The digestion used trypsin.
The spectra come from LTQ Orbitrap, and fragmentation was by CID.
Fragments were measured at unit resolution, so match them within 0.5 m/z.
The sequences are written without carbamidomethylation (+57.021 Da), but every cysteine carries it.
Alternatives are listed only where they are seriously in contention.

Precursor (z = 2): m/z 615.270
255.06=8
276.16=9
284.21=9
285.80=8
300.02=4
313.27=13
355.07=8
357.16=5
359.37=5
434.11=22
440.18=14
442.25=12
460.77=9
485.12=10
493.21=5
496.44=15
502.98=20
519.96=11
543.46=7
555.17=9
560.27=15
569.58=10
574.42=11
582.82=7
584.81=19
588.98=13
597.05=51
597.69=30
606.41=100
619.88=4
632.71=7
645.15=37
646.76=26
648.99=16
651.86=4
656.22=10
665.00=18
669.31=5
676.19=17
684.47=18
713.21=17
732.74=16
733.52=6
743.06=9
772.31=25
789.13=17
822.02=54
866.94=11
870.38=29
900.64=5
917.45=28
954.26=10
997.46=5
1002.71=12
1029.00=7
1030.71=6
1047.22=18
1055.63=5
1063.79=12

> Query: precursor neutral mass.
A neutral mass of 1228.525 Da follows from (m/z − 1.00728) × 2.

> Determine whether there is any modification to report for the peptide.
Nope.

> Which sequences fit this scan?
#1 SGMPNSAGSQFF - 0.98

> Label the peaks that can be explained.
276.16 is b3, 313.27 is y2, 355.07 is b4-H2O, 606.41 is precursor-H2O++, 645.15 is b7, 656.22 is y6, 743.06 is y7, 789.13 is b9, 917.45 is b10, 954.26 is y9

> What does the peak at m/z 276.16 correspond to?
At m/z 276.16: b3, corresponding to the first 3 residues (SGM), charge 1+.

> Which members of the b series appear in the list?
b3, b7, b9 and b10.

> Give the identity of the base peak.
m/z 606.41 is identified as precursor-H2O++, representing the whole peptide after loss of water.